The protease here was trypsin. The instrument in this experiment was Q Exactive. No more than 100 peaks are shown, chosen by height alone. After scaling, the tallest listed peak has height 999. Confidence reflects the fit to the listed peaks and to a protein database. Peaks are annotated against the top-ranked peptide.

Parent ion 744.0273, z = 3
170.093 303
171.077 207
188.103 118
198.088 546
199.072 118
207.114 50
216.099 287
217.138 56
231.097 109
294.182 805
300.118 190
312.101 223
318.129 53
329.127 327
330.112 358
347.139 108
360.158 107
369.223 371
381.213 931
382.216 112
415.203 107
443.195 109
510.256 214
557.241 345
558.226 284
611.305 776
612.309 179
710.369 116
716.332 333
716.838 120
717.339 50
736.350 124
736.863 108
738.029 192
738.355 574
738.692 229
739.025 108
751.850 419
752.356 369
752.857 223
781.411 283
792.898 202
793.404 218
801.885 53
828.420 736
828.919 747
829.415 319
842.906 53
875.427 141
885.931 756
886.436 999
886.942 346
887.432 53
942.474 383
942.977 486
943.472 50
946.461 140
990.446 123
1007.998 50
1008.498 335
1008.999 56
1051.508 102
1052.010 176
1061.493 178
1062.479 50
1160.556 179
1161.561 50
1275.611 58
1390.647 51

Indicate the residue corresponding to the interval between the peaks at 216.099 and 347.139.
The two peaks differ by 131.040; this matches methionine (M), residue mass 131.040.

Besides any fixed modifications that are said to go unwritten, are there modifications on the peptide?
No, nothing to report.

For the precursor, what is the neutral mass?
2229.060 Da, obtained as 3 × (m/z − 1.00728).

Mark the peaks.
188.103	a2
198.088	b2-H2O
199.072	b2-NH3
216.099	b2
231.097	int TE
294.182	y2
300.118	int TES-H2O
318.129	int TES
329.127	b3-H2O
330.112	b3-NH3
347.139	b3
360.158	int MLD
381.213	y3
382.216	y3 M+1
443.195	b4-NH3
510.256	y4
557.241	b5-H2O
558.226	b5-NH3
611.305	y5
612.309	y5 M+1
710.369	y6
716.332	b12-H2O 2+
716.838	b12-H2O 2+ M+1
717.339	b12-H2O 2+ M+2
736.350	y12 2+
738.029	precursor-H2O 3+
738.355	precursor-NH3 3+
738.692	precursor-NH3 3+ M+1
739.025	precursor-NH3 3+ M+2
751.850	b13-H2O 2+
752.356	b13-H2O 2+ M+1
752.857	b13-H2O 2+ M+2
781.411	y7
792.898	y13 2+
793.404	y13 2+ M+1
801.885	b14-NH3 2+
828.420	y14 2+
828.919	y14 2+ M+1
829.415	y14 2+ M+2
885.931	y15 2+
886.436	y15 2+ M+1
886.942	y15 2+ M+2
942.474	y16 2+
942.977	y16 2+ M+1
943.472	y16 2+ M+2
1007.998	y17 2+
1051.508	y18 2+
1052.010	y18 2+ M+1

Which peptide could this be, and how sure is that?
QSMLDAIEREFEAVTESFK
Chance of being right: 0.99

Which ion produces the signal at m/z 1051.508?
That's y18 2+ at m/z 1051.508, in other words the last 18 residues (SMLDAIEREFEAVTESFK), charge 2+.

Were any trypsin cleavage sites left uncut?
1, C-terminal to R9.

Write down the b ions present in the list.
b2 and b3.